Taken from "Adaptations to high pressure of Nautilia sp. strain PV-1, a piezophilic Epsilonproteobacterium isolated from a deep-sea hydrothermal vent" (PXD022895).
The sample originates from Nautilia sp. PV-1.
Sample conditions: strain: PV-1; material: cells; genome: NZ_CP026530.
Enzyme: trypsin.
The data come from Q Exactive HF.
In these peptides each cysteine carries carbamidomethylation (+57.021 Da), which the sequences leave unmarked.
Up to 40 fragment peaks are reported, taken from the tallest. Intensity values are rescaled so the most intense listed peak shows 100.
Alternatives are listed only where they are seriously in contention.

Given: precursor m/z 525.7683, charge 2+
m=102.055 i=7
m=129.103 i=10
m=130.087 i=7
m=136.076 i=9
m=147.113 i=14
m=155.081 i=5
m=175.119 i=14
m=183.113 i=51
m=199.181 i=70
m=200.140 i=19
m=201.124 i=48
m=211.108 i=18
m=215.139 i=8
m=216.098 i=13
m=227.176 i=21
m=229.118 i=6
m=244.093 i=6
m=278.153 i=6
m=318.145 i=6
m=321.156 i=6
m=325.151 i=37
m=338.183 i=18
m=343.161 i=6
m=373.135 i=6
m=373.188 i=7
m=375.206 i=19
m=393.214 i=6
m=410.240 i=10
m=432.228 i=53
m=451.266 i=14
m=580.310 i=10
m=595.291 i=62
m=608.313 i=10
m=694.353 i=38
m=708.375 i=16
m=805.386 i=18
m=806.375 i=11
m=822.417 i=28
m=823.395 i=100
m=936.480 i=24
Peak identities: a1 102.055, y1-H2O 129.103, y1-NH3 130.087, imm Y 136.076, y1 147.113, int. GP 155.081, a2 201.124, b2-H2O 211.108, b2 229.118, y2 278.153, int. YGP 318.145, b3-H2O 325.151, b3 343.161, y3 375.206, y4 432.228, y5 595.291, y6 708.375, y7-NH3 805.386, y7 822.417
Possible identities:
- EVNLYGPMK: very strong, 99%
PTMs: none
Theoretical neutral mass: 1049.5216 Da
Bond coverage: 7 of 8
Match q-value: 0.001
Precursor neutral mass: 1049.522 Da
Order taken from the database: E1-V2
Probably co-isolated: LLENEIYR (2+, m/z 525.29): y1 175.119, b2 227.176, y2 338.183, y3 451.266, y4 580.310, y5 694.353, y6 823.395, y7 936.480